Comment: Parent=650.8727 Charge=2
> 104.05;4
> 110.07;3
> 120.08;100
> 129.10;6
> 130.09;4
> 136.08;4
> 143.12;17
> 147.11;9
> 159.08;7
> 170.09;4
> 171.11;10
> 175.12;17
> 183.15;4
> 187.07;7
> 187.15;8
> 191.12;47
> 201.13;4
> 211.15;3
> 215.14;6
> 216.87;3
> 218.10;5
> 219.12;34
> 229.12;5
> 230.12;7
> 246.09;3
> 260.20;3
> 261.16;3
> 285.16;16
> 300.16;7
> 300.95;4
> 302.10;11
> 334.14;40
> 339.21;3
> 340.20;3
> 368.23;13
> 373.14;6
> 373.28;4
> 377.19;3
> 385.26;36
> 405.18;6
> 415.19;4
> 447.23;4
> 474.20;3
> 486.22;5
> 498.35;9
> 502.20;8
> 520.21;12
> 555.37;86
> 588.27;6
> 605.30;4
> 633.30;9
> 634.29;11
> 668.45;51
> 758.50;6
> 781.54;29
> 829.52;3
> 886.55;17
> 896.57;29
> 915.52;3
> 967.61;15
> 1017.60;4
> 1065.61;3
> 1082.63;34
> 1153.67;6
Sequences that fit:
1. FADADLIGLPIR - 99%
Modifications: none; Formula: C60H97N15O17; Precursor error: +9.3 ppm; Intensity explained: 79%; Order not fixed by the main ion series: P10-I11
Matched peaks: 120.08 = immonium F, 143.12 = int IG-CO, 159.08 = int AD-CO, 171.11 = int IG, 175.12 = y1+, 183.15 = int LP-CO, 187.07 = int AD, 191.12 = a2+, 201.13 = int DL-CO, 211.15 = int LP, 219.12 = b2+, 229.12 = int DL, 300.16 = int ADL, 302.10 = int DAD, 334.14 = b3+, 368.23 = y3-NH3+, 373.14 = int ADAD, 377.19 = a4+, 385.26 = y3+, 405.18 = b4+, 415.19 = int DADL, 498.35 = y4+, 502.20 = b5-H2O+, 520.21 = b5+, 555.37 = y5+, 668.45 = y6+, 781.54 = y7+, 896.57 = y8+, 967.61 = y9+, 1065.61 = y10-NH3+, 1082.63 = y10+, 1153.67 = y11+

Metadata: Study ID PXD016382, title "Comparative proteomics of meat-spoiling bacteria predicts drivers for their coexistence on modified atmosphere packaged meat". Experimental condition: material: bacterial cells; medium: meat simulation medium; time: exponential growth phase. Protein digestion was performed with trypsin. Measured on Q Exactive HF-X (HCD).